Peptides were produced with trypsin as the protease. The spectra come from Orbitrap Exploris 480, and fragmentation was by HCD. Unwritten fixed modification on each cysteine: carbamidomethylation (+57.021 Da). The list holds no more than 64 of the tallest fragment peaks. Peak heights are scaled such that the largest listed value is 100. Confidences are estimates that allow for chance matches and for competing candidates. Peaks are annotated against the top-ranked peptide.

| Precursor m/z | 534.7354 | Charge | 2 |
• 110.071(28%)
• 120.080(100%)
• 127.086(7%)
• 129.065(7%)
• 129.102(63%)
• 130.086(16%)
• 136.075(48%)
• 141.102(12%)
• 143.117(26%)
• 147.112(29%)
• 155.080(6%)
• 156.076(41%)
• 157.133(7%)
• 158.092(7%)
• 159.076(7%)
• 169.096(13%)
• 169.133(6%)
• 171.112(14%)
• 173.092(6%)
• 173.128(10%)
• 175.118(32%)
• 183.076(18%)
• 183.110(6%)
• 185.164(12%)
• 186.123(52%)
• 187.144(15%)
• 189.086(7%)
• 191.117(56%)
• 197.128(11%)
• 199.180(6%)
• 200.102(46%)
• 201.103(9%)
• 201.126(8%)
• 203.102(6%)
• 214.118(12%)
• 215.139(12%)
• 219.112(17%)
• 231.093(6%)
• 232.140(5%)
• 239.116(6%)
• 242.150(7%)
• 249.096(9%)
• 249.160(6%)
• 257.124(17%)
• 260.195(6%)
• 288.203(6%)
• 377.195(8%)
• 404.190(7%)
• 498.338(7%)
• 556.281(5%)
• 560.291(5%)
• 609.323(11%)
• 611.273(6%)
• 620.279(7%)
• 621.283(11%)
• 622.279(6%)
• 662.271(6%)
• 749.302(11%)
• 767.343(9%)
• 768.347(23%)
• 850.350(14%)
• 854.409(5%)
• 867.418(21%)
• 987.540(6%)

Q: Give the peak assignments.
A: 110.071 = imm. H | 120.080 = imm. F | 156.076 = y1 | 191.117 = a2 | 201.103 = b2-H2O | 219.112 = b2 | 239.116 = y2-H2O | 257.124 = y2 | 404.190 = y3 | 662.271 = y5 | 749.302 = y6 | 850.350 = y7

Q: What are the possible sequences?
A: AFTSEEFTH (confidence 99%)